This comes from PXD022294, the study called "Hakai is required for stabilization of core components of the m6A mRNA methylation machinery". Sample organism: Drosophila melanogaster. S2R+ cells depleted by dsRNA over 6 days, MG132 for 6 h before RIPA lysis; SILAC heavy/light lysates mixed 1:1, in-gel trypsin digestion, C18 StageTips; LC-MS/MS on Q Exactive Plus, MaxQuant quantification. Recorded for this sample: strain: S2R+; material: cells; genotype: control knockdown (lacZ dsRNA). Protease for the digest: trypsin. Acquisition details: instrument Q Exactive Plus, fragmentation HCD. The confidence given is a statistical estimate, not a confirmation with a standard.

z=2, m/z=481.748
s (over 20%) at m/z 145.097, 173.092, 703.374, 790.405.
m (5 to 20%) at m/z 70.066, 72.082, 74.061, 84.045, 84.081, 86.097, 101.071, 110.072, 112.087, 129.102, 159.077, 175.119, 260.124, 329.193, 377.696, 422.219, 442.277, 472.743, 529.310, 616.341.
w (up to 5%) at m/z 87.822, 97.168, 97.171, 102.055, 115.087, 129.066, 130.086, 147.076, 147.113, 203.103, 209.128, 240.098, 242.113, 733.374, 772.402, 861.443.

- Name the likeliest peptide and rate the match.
  TASSSSIGPR
Est. probability: 0.99
Other candidates: none found

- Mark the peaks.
  a2+ at 145.10, y8+ at 790.41, b2+ at 173.09, y7+ at 703.37, a1+ at 74.06, y6+ at 616.34, y3+ at 329.19, imm L/I at 86.10, imm P at 70.07, y1+ at 175.12, parent-H2O++ at 472.74, y5+ at 529.31, y4+ at 442.28, b3+ at 260.12, internal AS at 159.08, imm R-NH3 at 112.09, y9-H2O++ at 422.22, y9+ at 861.44, y8-H2O+ at 772.40, b3-H2O+ at 242.11

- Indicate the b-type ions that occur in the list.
  b2 and b3.